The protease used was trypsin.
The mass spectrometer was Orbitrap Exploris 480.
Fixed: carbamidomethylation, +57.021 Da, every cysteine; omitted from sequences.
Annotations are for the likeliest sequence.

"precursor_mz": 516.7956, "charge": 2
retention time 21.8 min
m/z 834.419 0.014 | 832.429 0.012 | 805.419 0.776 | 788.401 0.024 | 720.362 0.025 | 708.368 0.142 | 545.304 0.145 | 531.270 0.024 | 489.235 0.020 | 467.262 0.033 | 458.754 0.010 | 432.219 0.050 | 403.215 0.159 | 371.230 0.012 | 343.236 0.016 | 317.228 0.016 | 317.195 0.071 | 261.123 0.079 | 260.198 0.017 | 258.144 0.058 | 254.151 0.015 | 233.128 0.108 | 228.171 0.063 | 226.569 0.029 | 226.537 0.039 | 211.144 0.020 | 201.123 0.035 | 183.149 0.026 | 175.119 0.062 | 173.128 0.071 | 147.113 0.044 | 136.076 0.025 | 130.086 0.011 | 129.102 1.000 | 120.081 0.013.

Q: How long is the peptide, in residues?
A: Its length is 9 residues.

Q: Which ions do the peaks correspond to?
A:
y1: 175.119
y3: 317.195
y4: 432.219
y5: 545.304
y6: 708.368
y7: 805.419
y7++: 403.215
y8++: 467.262
b2: 228.171
y7-NH3: 788.401
b2-NH3: 211.144
internal PY-CO: 233.128
internal PY: 261.123
internal PYID: 489.235
immonium Y: 136.076

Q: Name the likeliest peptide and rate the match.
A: {"VKPYIDAAR": "99%"}